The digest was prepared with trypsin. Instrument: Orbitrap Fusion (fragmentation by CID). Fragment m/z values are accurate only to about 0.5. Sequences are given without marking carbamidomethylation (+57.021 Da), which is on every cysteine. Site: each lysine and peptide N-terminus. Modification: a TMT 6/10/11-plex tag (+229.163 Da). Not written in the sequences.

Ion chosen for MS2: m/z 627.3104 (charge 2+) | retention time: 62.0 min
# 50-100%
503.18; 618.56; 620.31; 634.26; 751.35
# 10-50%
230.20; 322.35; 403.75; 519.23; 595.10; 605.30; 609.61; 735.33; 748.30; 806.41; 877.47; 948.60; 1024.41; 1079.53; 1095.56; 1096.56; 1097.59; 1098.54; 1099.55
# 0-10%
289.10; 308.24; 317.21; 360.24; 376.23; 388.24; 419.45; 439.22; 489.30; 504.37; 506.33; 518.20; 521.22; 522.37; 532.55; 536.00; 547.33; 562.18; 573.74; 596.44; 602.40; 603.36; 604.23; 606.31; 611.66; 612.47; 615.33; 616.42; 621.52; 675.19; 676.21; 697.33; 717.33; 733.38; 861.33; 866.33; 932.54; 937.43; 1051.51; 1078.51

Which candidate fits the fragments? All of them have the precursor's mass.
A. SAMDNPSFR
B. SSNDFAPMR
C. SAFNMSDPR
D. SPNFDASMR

A. Matches among the b and y ions: 13 for A, 7 for B, 7 for C and 6 for D.

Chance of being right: 99%
Peaks accounted for: 322.35 is y(2) | 506.33 is y(4) | 620.31 is y(5) | 735.33 is y(6) | 866.33 is y(7) | 937.43 is y(8) | 317.21 is b(1) | 388.24 is b(2) | 519.23 is b(3) | 634.26 is b(4) | 748.30 is b(5) | 932.54 is b(7) | 1079.53 is b(8) | 489.30 is y(4)-NH3 | 603.36 is y(5)-NH3 | 717.33 is y(6)-H2O | 616.42 is b(4)-H2O | 289.10 is a(1) | 360.24 is a(2) | 1051.51 is a(8) | 618.56 is p-H2O++